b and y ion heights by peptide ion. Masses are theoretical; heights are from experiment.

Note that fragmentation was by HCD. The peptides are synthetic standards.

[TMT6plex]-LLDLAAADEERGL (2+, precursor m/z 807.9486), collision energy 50
132.102 9 "y1+", 189.123 10 "y2+", 343.254 73 "b1+", 345.224 27 "y3+"
456.338 18 "b2+", 474.267 18 "y4+", 571.365 100 "b3+", 603.310 15 "y5+"
684.449 28 "b4+", 718.337 1 "y6+", 755.486 18 "b5+", 826.524 5 "b6+"
931.448 6 "y9+", 1044.532 3 "y10+"

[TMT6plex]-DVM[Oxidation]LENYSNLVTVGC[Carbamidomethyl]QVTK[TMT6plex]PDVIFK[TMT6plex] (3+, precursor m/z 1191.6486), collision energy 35
345.197 29 "b1+", 376.276 40 "y1+", 444.266 25 "b2+", 523.344 31 "y2+"
591.301 17 "b3+", 636.428 14 "y3+", 652.921 13 "y7++", 703.445 16 "y8++"
704.385 15 "b4+", 735.497 33 "y4+", 817.008 7 "y10++", 833.428 20 "b5+"
897.023 10 "y11++", 925.534 33 "y12++", 947.576 100 "y6+", 975.068 15 "y13++"
1025.592 33 "y14++", 1075.126 15 "y15++", 1110.534 11 "b7+", 1131.668 7 "y16++"
1188.690 9 "y17++", 1197.566 7 "b8+", 1232.206 15 "y18++", 1304.834 13 "y7+"
1311.609 11 "b9+", 1313.738 15 "y19++", 1405.882 18 "y8+", 1491.822 8 "y22++"
1850.061 10 "y12+"

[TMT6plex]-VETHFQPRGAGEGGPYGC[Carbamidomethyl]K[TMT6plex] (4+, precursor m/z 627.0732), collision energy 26
268.657 6 "y2++", 297.168 8 "y3++", 348.698 4 "b4++", 376.276 17 "y1+"
422.232 3 "b5++", 427.226 36 "y5++", 455.736 6 "y6++", 458.281 4 "b2+"
484.247 1 "y7++", 486.261 8 "b6++", 532.609 2 "b13+++", 536.306 24 "y2+"
551.616 28 "b14+++", 583.967 19 "b15+++", 593.328 59 "y3+", 638.322 20 "b16+++"
657.329 16 "b17+++", 683.337 5 "y17+++", 696.388 1 "b4+", 710.672 3 "b18+++"
756.391 13 "y4+", 767.885 4 "y13++", 769.899 7 "b12++", 798.410 7 "b13++"
826.921 100 "b14++", 831.915 2 "y14++", 853.444 2 "y5+", 905.449 2 "y15++"
956.979 8 "b16++", 985.490 3 "b17++"

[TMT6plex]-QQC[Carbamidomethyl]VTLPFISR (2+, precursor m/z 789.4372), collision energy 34
175.119 74 "y1+", 262.151 18 "y2+", 358.229 89 "b1+", 417.248 2 "y7++"
486.287 45 "b2+", 522.303 4 "y4+", 619.356 67 "y5+", 646.318 62 "b3+"
732.440 24 "y6+", 745.386 52 "b4+", 833.488 35 "y7+", 846.434 100 "b5+"
932.556 27 "y8+", 959.518 76 "b6+", 1056.571 3 "b7+", 1092.587 41 "y9+"
1203.639 32 "b8+", 1220.646 51 "y10+", 1316.723 4 "b9+"

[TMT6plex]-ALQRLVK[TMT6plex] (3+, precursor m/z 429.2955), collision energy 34
238.176 2 "y2++", 301.207 13 "b1+", 349.729 28 "b4++", 372.768 2 "y4++"
376.276 100 "y1+", 406.271 6 "b5++", 414.291 29 "b2+", 436.798 3 "y5++"
455.805 10 "b6++", 475.344 41 "y2+", 493.340 9 "y6++", 542.350 10 "b3+"
588.428 19 "y3+"

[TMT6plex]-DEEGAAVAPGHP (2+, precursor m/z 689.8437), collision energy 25
116.071 1 "y1+", 253.130 5 "y2+", 310.151 3 "y3+", 345.197 2 "b1+"
407.204 37 "y4+", 474.240 1 "b2+", 478.241 7 "y5+", 577.309 1 "y6+"
603.282 2 "b3+", 632.312 100 "b11++", 731.341 3 "b5+", 776.405 1 "y9+"
802.378 6 "b6+", 901.446 15 "b7+", 972.484 40 "b8+", 1126.558 7 "b10+"

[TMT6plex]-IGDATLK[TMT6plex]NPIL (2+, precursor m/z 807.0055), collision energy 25
342.239 5 "y3+", 343.254 16 "b1+", 400.276 3 "b2+", 456.282 4 "y4+"
515.303 56 "b3+", 579.368 17 "b7++", 586.340 5 "b4+", 635.882 5 "y10++"
636.390 54 "b8++", 684.916 12 "b9++", 687.387 4 "b5+", 741.458 100 "b10++"
800.472 9 "b6+", 926.624 3 "y6+", 1027.671 3 "y7+", 1098.708 27 "y8+"
1157.729 3 "b7+", 1213.735 2 "y9+", 1270.757 9 "y10+", 1271.772 7 "b8+"

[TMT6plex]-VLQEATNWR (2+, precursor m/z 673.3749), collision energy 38
175.119 59 "y1+", 329.239 100 "b1+", 361.198 17 "y2+", 442.323 47 "b2+"
475.241 9 "y3+", 570.381 42 "b3+", 576.289 12 "y4+", 647.326 51 "y5+"
699.424 58 "b4+", 770.461 40 "b5+", 776.369 20 "y6+", 871.509 24 "b6+"
904.427 30 "y7+", 985.552 31 "b7+", 1017.511 73 "y8+"

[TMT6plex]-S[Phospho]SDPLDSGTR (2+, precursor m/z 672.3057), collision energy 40
175.119 26 "y1+", 276.167 2 "y2+", 333.188 4 "y3+", 373.196 2 "y7++"
397.169 6 "b1+", 420.220 100 "y4+", 535.247 5 "y5+", 599.228 19 "b3+"
648.331 1 "y6+", 696.280 1 "b4+", 745.384 79 "y7+", 809.364 2 "b5+"
860.411 1 "y8+", 924.391 2 "b6+", 947.443 2 "y9+"